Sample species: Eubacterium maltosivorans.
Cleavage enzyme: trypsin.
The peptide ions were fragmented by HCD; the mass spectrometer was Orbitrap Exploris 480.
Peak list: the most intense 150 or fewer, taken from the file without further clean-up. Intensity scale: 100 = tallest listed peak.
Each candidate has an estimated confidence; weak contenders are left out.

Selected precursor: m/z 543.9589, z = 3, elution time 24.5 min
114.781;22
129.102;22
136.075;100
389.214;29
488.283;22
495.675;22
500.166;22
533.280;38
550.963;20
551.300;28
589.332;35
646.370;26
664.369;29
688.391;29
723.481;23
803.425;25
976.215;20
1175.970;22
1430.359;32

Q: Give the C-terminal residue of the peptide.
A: Lysine (K)

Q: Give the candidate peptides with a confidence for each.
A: HIQATLYDVTVNAGK [99%]

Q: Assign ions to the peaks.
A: y1-H2O = 129.102 | Y immonium = 136.075 | y4 = 389.214 | y5 = 488.283 | b5-H2O = 533.280 | b5 = 551.300 | y6 = 589.332 | b6-H2O = 646.370 | b6 = 664.369 | y7 = 688.391 | y8 = 803.425

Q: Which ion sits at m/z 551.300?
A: The ion b5 accounts for m/z 551.300: the first 5 residues (HIQAT), charge 1+.

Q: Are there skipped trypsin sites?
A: No site was missed.